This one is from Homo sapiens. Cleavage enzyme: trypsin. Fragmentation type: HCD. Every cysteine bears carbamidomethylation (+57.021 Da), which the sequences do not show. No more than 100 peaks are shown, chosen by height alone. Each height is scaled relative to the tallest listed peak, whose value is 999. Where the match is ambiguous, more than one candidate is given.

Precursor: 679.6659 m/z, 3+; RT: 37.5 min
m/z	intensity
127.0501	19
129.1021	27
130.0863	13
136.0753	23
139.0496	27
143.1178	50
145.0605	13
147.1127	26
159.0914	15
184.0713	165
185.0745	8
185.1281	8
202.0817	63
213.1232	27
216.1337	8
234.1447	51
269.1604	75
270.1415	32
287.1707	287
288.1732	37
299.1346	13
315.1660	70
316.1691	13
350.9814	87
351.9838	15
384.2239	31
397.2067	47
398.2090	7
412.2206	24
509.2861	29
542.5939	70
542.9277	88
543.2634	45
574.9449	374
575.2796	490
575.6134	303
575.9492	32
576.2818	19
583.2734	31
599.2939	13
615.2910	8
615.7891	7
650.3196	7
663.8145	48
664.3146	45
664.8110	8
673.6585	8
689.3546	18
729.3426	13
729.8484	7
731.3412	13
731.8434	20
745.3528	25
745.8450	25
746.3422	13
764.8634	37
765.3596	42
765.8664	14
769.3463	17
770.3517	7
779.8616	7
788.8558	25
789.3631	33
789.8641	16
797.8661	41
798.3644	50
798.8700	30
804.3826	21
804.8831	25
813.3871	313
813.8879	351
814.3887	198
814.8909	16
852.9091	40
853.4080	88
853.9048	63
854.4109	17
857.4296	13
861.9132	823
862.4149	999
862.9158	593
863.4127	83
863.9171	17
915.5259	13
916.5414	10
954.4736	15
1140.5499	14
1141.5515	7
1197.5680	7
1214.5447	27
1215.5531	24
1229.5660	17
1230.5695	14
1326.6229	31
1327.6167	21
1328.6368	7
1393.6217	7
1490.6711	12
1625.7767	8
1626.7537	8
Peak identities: y1 +K 147.1127, y2 +S 234.1447, y3 +Y 397.2067, y5 +GE 583.2734, y6 +W 769.3463, y11 1214.5447, y13^2+ +SR 729.3426, y14^2+ +A 764.8634, y15 +P 1625.7767, y15^2+ 813.3871, y16^2+ +P 861.9132, b2 +GS 145.0605, b3 +G 202.0817, b4 +L 315.1660, b5 +P 412.2206, y1-18 129.1021, y1-17 130.0863, y2-18 216.1337, y15-18^2+ 804.3826, y16-18^2+ 852.9091, y16-17^2+ 853.4080, b2-18 127.0501, b3-18 184.0713, a4 287.1707, a5 384.2239, prec-18^3+ 673.6585, int PPASR 509.2861, imm. Y 136.0753, imm. W 159.0914, b3-18 iso1 185.0745, a4 iso1 288.1732, b4 iso1 316.1691, y3 iso1 398.2090, y13^2+ iso1 729.8484, y14^2+ iso1 765.3596, y14^2+ iso2 765.8664, y6 iso1 770.3517, y15-18^2+ iso1 804.8831, y15^2+ iso1 813.8879, y15^2+ iso2 814.3887, y15^2+ iso3 814.8909, y16-17^2+ iso1 853.9048, y16-17^2+ iso2 854.4109, y16^2+ iso1 862.4149, y16^2+ iso2 862.9158, y16^2+ iso3 863.4127, y11 iso1 1215.5531
First choice: GSGLPPASRPGAGYWGEYSK (very strong)
Theoretical neutral mass: 2035.9752 Da; Error: +0.3 ppm; Bonds covered: 12 of 19; From protein: Sphingomyelin phosphodiesterase (SMPD1, P17405); Protein positions: 232-251; Neutral mass: 2035.976 Da; Order taken from the database: G1-S2, S8-R9, P10-Y14, G16-E17